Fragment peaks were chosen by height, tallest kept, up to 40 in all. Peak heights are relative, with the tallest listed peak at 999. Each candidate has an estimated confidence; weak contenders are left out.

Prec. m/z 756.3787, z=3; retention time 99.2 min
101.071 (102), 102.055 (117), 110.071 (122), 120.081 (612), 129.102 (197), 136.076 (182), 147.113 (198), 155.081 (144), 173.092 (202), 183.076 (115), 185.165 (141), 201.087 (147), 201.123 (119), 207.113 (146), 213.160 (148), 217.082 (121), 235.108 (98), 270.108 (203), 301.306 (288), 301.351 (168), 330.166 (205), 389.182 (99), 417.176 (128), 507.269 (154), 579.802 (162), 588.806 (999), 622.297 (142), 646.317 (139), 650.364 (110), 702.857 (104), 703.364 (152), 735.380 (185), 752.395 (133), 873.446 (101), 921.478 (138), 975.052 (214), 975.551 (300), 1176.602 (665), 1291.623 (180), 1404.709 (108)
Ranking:
1. EASFSELVLDPGTSVIDTCRK (high)
PTMs: none; Monoisotopic mass: 2266.1151 Da; Mass error: -0.4 ppm; Backbone bonds with an ion: 11 of 20; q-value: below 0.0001; Taxon: Mus musculus; Stretches of unproven order: E1-A2, S3-S5, E6-L7, P11-T13, S14-V15, T18-R20
Matched peaks: y1 147.113; y4 507.269; y5 622.297; y6 735.380; y8 921.478; y11 1176.602; y11^2 588.806; y12 1291.623; y12^2 646.317; y13 1404.709; y13^2 702.857; y14^2 752.395; y16^2 873.446; b2 201.087; y1-18 129.102; y11-18^2 579.802; b2-18 183.076; b3-18 270.108; b4-18 417.176; a1 102.055; a2 173.092; internal-PG 155.081; internal-LV-28 185.165; internal-SF-28 207.113; internal-LV 213.160; internal-SE 217.082; internal-SF 235.108; internal-SEL 330.166; F immonium 120.081; y13^2 isotope 703.364

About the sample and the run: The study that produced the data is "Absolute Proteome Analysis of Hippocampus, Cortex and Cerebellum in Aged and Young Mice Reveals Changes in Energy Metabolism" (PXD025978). The origin of the sample is Mus musculus. The sample: strain: C57BL/10J; extract: SDS lysate, MED FASP LysC and trypsin digest. The protease here was trypsin. Mass spectrometer Q Exactive HF, fragmentation HCD.